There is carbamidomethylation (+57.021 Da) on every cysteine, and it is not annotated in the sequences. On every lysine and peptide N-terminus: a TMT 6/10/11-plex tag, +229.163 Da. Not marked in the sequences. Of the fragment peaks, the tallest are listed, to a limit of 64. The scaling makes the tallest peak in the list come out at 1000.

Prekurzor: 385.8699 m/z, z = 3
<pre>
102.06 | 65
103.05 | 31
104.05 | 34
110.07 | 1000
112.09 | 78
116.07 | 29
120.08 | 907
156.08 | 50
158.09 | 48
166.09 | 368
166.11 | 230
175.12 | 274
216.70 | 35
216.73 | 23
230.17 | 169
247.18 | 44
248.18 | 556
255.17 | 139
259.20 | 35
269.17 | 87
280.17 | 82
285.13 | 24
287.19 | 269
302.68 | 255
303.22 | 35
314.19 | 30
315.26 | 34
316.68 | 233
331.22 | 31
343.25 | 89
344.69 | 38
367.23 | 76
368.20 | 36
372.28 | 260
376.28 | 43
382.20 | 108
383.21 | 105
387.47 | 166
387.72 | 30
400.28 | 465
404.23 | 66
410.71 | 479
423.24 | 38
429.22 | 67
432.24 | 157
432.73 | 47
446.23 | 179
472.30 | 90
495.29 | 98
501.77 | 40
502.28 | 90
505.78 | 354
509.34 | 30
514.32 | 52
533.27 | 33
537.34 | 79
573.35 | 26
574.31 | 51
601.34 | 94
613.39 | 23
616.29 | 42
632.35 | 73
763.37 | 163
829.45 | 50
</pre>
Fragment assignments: 104.05 imm. M | 110.07 imm. H | 120.08 imm. F | 166.09 y1 | 230.17 intact tag | 316.68 b3++ | 367.23 b1 | 382.20 b4++ | 410.71 b5++ | 446.23 b6++ | 495.29 b2 | 632.35 b3
Peptide matches:
- HQHMGAVF (high)
Elemental formula: C49[13C]4H79N14[15N]O12S | Calculated mass: 1154.5858 Da | Matched intensity: 41% | Bonds covered: 7 of 7 | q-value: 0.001 | Source protein: Integrin alpha 3 variant B (Itga3, I4DUB5) | Residues: 275-282 | Protein's organism: Rattus norvegicus | Stretches of unproven order: none

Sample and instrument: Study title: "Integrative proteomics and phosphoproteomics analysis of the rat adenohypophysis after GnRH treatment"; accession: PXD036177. The sample was obtained from Rattus norvegicus. Conditions of this sample: material: adenohypophysis; multiplexed conditions: negative control and GnRH (gonadorelin) treated. The enzyme used for digestion was trypsin. Instrument and fragmentation method: Q Exactive HF, HCD.